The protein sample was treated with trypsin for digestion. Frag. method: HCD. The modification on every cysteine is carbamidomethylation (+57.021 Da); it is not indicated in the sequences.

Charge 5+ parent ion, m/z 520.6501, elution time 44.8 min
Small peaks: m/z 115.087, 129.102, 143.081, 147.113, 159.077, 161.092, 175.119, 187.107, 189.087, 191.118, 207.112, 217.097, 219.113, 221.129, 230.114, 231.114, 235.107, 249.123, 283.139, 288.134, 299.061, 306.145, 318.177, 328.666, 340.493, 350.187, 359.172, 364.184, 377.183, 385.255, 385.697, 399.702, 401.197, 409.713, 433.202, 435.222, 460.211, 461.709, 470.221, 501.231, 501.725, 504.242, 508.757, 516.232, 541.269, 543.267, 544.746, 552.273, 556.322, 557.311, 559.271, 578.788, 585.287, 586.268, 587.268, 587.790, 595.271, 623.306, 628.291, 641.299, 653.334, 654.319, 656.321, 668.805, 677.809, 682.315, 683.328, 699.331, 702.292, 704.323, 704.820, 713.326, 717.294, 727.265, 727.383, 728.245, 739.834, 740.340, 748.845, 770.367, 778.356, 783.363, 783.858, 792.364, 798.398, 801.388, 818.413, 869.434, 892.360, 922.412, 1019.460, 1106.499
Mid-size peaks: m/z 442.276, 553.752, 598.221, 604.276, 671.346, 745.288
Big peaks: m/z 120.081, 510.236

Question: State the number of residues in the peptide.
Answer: It has 26 residues.

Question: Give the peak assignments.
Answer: 115.087 int(AA-CO), 120.081 imm(F), 129.102 y1-H2O, 143.081 int(AA), 147.113 y1, 159.077 int(SA), 161.092 int(TS-CO), 187.107 b2, 189.087 int(TS), 191.118 int(AF-CO), 207.112 int(FS-CO), 217.097 int(FS-H2O), 219.113 int(AF), 221.129 int(FT-CO), 230.114 int(SAA), 231.114 int(FT-H2O), 235.107 int(FS), 249.123 int(FT), 288.134 int(AFS-H2O), 306.145 int(AFS), 318.177 y3, 328.666 b6++, 340.493 y10+++, 364.184 b7++, 377.183 int(AAFS), 399.702 b8++, 433.202 y4, 435.222 b9++, 461.709 y9++, 470.221 int(KEDP), 501.231 y10-H2O++, 501.725 y10-NH3++, 504.242 y5, 508.757 b10++, 510.236 y10++, 516.232 int(PGSHH), 543.267 b11-H2O++, 544.746 y11-H2O++, 552.273 b11++, 553.752 y11++, 559.271 b5, 578.788 b12-H2O++, 587.268 int(PGSHHA), 587.790 b12++, 595.271 y12-H2O++, 604.276 y12++, 623.306 b13++, 641.299 y6, 656.321 b6, 668.805 y13-H2O++, 677.809 y13++, 699.331 b21+++, 704.323 y14-H2O++, 704.820 y14-NH3++, 713.326 y14++, 739.834 y15-H2O++, 740.340 y15-NH3++, 748.845 y15++, 778.356 y7, 783.363 y16-H2O++, 783.858 y16-H2O++ iso1, 792.364 y16++, 798.398 b8, 869.434 b9, 922.412 y9, 1019.460 y10, 1106.499 y11

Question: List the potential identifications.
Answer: VSKEDPAAAFSAAFTSPGSHHAN(deam)GNK
Est. probability: 0.98
Runners-up: nothing close